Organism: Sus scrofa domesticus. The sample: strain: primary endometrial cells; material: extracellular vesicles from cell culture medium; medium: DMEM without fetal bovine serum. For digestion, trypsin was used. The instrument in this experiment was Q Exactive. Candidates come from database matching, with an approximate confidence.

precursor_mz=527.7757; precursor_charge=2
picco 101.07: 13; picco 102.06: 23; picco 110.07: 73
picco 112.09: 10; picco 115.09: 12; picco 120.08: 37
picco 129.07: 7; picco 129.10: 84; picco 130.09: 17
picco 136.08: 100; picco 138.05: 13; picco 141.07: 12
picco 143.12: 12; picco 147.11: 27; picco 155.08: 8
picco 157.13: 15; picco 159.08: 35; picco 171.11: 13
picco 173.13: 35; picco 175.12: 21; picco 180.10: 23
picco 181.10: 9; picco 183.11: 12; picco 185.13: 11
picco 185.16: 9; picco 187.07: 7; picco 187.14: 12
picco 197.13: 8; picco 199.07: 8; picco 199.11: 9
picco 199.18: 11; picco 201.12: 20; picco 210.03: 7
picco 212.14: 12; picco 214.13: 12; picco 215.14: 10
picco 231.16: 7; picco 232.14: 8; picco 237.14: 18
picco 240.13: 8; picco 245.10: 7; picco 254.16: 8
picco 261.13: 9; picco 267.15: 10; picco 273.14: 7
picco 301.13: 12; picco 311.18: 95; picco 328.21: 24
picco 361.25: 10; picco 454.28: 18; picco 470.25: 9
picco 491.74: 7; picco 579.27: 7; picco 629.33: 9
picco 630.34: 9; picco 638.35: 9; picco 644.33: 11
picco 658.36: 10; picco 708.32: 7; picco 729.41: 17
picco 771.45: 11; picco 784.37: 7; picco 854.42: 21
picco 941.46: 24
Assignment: LSSENYTLK
Assignment confidence: 0.99
Monoisotopic mass: 1053.5342 Da
Precursor error: +2.5 ppm
Share of listed intensity explained: 33%
Bond coverage: 5 of 8
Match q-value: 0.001
Neutral mass: 1053.537 Da
Stretches of unproven order: S3-E4, N5-Y6, T7-L8
Peak annotations: 136.08 = Y immonium, 129.10 = y1-H2O, 173.13 = a2, 147.11 = y1, 941.46 = y8, 102.06 = E immonium, 854.42 = y7, 201.12 = b2, 130.09 = y1-NH3, 183.11 = b2-H2O, 361.25 = y3, 638.35 = y5